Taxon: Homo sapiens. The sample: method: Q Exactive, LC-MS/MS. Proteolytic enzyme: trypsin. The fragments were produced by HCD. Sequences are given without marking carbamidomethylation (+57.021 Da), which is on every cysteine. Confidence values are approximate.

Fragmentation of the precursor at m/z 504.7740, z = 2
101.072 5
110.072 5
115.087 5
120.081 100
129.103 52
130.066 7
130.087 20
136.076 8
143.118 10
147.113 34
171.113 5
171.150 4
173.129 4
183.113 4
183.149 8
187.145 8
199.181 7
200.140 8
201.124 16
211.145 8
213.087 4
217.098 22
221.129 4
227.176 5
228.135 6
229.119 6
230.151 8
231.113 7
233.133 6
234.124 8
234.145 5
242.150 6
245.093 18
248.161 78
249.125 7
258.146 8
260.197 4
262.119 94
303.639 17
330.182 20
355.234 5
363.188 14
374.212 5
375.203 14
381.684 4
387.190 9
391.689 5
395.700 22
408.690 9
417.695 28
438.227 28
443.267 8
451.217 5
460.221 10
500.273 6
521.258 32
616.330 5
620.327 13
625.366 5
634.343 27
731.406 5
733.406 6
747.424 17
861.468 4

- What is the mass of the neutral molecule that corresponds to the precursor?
  1007.533 Da, which is the difference m/z − 1.00728 multiplied by 2.

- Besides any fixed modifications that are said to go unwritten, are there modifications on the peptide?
  Yes, specifically deamidation on N7.

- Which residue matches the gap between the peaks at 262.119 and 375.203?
  The interval measures 113.084 and matches leucine or isoleucine (L/I), residue mass 113.084.

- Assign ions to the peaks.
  {"147.113": "y1 +K", "248.161": "y2 +T", "363.188": "y3 +N(deam)", "521.258": "y5 +GT", "634.343": "y6 +L", "747.424": "y7 +I", "861.468": "y8 +N", "262.119": "b2 +FN", "375.203": "b3 +I", "129.103": "y1-H2O", "130.087": "y1-NH3", "230.151": "y2-H2O", "616.330": "y6-H2O", "245.093": "b2-NH3", "234.124": "a2", "143.118": "internal-LG-CO", "171.113": "internal-LG", "199.181": "internal-IL-CO", "200.140": "internal-NI-CO", "227.176": "internal-IL", "228.135": "internal-NI", "387.190": "internal-LGTN(deam)", "120.081": "immonium F"}

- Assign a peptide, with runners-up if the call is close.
  FNILGTN(deam)TK (confidence 99%)

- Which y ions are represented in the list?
  y1, y2, y3, y5, y6, y7 and y8.